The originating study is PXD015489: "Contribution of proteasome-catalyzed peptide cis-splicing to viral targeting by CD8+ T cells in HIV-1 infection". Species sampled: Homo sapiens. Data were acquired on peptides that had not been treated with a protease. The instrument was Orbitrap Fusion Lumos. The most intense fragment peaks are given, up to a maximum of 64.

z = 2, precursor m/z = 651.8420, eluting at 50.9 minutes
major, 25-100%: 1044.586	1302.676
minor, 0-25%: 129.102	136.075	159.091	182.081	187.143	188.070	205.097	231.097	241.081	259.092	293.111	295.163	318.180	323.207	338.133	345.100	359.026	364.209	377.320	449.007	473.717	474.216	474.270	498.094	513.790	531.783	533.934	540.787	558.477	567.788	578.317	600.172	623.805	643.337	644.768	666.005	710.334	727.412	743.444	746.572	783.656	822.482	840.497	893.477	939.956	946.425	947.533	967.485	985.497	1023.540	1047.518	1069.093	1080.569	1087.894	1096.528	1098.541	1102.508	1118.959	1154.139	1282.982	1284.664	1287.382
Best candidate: EEPPKEFKIW
Probability correct: 99%
Mods: none; Calculated monoisotopic mass: 1301.6656 Da; Precursor mass error: +3.0 ppm; Explained intensity: 61%; Bonds covered: 5 of 9; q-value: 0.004; Taxon: Homo sapiens; Order not fixed by the main ion series: P4-E6, F7-K8
Annotated peaks:
159.09,imm. W
205.10,y1
231.10,a2
241.08,b2-H2O
259.09,b2
318.18,y2
323.21,int(PPK)
338.13,b3-H2O
474.27,y7++
513.79,y8-H2O++
540.79,b9-H2O++
578.32,y9-H2O++
710.33,b6
727.41,int(PPKEFK)
743.44,int(PKEFKI)
947.53,y7
967.49,b8-H2O
985.50,b8
1044.59,y8
1080.57,b9-H2O
1302.68,precursor